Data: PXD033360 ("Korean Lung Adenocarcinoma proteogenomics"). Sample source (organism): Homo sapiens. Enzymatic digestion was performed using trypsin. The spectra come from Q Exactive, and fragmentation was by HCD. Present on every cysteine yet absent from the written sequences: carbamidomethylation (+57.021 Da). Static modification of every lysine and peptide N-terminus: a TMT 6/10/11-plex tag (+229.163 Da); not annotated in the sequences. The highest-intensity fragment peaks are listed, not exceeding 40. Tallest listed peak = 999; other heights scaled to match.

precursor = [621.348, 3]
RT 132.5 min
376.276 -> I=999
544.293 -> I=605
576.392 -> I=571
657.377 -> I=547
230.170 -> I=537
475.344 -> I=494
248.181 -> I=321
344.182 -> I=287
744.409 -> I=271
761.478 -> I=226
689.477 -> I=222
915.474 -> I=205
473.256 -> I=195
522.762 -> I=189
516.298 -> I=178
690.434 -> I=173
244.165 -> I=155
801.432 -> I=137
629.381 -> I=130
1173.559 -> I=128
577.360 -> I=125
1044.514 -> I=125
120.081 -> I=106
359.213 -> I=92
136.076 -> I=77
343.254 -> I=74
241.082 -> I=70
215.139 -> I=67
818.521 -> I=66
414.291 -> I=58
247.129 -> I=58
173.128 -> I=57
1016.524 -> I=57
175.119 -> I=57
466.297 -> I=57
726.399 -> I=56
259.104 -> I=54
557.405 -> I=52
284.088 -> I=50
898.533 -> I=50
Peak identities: 376.28 -> y1 +K, 475.34 -> y2 +V, 576.39 -> y3 +T, 689.48 -> y4 +L, 818.52 -> y5 +E, 359.21 -> b1 +E, 473.26 -> b2 +N, 544.29 -> b3 +A, 657.38 -> b4 +L, 744.41 -> b5 +S, 801.43 -> b6 +G, 915.47 -> b7 +N, 1044.51 -> b8 +E, 1173.56 -> b9 +E, 726.40 -> b5-H2O, 516.30 -> a3, 629.38 -> a4, 1016.52 -> a8, 215.14 -> int. LT, 259.10 -> int. SGN, 344.18 -> int. ELT, 230.17 -> tag ion
Candidate: ENALSGNEELTVK
Certainty: 0.99
Mods: only the fixed ones
Formula: C74[13C]8H138N18[15N]2O28
Explained intensity: 75%
From protein: Endoplasmin (HSP90B1, P14625)
Taxon: Homo sapiens
Observed mass: 1861.022 Da